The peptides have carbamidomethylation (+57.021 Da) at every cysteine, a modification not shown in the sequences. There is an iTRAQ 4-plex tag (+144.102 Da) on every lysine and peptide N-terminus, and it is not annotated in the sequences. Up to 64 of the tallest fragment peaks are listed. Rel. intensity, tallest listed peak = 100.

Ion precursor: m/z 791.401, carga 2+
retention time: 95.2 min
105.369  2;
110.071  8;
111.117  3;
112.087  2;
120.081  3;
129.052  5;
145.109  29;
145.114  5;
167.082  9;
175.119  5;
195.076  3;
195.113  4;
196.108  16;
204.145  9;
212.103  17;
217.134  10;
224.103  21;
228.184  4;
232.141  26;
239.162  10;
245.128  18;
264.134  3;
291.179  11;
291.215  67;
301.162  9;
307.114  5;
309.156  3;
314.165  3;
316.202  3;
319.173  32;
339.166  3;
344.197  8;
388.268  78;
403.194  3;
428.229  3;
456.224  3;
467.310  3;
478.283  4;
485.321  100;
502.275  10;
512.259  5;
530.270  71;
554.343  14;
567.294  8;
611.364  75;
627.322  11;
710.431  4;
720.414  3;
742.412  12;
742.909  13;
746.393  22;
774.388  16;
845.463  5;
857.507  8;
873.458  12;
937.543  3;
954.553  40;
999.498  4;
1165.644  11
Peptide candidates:
  SSPNPFVGS[Phospho]PPK	firm
PTMs: phosphorylation on S9
Calculated mass: 1580.7843 Da
Matched intensity: 85%
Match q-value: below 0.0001
Source protein: Disabled homolog 2 (Dab2, P98078)
Position in protein: 393-404
Precursor neutral mass: 1580.787 Da
Order not fixed by the main ion series: P3-N4, G8-S9
Peaks accounted for: y1 at 291.22 | y2 at 388.27 | y3 at 485.32 | b1 at 232.14 | b2 at 319.17 | b4 at 530.27 | b5 at 627.32 | b6 at 774.39 | b7 at 873.46 | y3-H2O at 467.31 | y4-H3PO4 at 554.34 | y5-H3PO4 at 611.36 | y6-H3PO4 at 710.43 | y7-H3PO4 at 857.51 | y8-H3PO4 at 954.55 | y10-H3PO4 at 1165.64 | b2-H2O at 301.16 | b4-H2O at 512.26 | b9-H3PO4 at 999.50 | a1 at 204.15 | a2 at 291.18 | a4 at 502.28 | a6 at 746.39 | a7 at 845.46 | precursor-H3PO4++ at 742.41 | internal PP at 195.11 | internal PN at 212.10 | internal PF-CO at 217.13 | internal PF at 245.13 | internal PNP at 309.16 | internal PFV at 344.20 | internal PNPF at 456.22 | imm. F at 120.08 | whole tag at 145.11 | precursor-H3PO4++ isotope at 742.91

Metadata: This sample is of Mus musculus origin. Sample conditions: material: primary astrocytes; extract: singly phosphorylated peptides; fraction: 2. Peptides were generated by digestion with trypsin. These spectra were measured on Q Exactive.